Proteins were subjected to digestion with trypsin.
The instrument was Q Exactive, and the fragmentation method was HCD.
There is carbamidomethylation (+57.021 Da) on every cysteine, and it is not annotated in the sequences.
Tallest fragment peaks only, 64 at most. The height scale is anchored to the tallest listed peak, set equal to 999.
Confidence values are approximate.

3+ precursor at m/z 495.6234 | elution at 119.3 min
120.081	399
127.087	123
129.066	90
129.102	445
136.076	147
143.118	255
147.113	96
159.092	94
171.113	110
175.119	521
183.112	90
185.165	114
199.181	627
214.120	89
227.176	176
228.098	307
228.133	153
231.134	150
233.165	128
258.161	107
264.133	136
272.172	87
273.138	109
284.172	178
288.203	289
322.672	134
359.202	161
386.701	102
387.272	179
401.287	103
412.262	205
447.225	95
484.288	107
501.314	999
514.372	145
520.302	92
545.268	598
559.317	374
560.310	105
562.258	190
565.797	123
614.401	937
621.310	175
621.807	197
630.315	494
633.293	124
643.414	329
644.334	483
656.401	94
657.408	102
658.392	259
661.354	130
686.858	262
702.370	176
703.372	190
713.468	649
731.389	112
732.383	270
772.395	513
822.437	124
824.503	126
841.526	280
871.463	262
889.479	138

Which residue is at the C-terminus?
Arginine (R)

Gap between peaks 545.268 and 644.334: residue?
Delta = 99.066; match: valine (V) (residue mass 99.068).

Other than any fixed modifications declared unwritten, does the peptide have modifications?
The answer is no.

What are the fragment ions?
y4 at 501.314, y5 at 614.401, y6 at 713.468, b6 at 545.268, y1 at 175.119, b8 at 772.395, b7 at 644.334, y2 at 288.203, y7 at 841.526, b9 at 871.463, y3 at 387.272, internal VQ at 228.133, b6-H2O++ at 264.133, b7++ at 322.672, y7-NH3 at 824.503, b6++ at 273.138, y4-NH3 at 484.288, b8++ at 386.701, b2-NH3 at 183.112, internal NV at 214.120

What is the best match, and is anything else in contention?
KASNSGVQVLNVIR, probability 99%

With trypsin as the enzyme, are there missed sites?
1 (after K1).

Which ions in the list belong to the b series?
b6, b7, b8 and b9.

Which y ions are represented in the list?
y1, y2, y3, y4, y5, y6 and y7.

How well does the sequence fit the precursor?
Referenced to the computed m/z of 495.6230, the error is +0.9 ppm.